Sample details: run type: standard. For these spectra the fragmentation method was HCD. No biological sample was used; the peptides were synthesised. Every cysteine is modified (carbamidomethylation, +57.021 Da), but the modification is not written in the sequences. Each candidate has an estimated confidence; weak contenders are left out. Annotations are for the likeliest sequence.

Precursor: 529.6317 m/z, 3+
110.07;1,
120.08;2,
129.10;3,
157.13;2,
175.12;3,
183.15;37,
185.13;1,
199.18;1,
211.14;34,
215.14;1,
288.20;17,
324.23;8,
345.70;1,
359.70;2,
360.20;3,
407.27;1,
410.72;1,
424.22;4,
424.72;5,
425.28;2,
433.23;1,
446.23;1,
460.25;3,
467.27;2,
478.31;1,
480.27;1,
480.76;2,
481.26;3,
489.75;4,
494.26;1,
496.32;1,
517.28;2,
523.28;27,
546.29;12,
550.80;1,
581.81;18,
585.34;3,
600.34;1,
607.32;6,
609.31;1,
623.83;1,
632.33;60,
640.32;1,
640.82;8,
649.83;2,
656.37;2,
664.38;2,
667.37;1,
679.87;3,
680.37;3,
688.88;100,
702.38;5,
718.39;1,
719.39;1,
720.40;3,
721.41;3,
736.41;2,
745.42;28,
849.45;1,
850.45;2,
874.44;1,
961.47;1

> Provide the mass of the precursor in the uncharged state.
Evaluating 3 × (m/z − 1.00728) gives 1585.873 Da.

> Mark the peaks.
175.12 y1; 446.23 y7^2+; 489.75 y8^2+; 546.29 y9^2+; 581.81 y10^2+; 632.33 y11^2+; 688.88 y12^2+; 745.42 y13^2+; 211.14 b2; 324.23 b3; 425.28 b4; 496.32 b5; 874.44 y7-17; 961.47 y8-17; 679.87 y12-18^2+; 736.41 y13-18^2+; 407.27 b4-18; 478.31 b5-18; 183.15 a2; 157.13 AI-28 internal; 185.13 AI internal; 215.14 LT internal; 680.37 y12-18^2+ 13C

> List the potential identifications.
- PLLTAISPGRGYWR (high, 99%)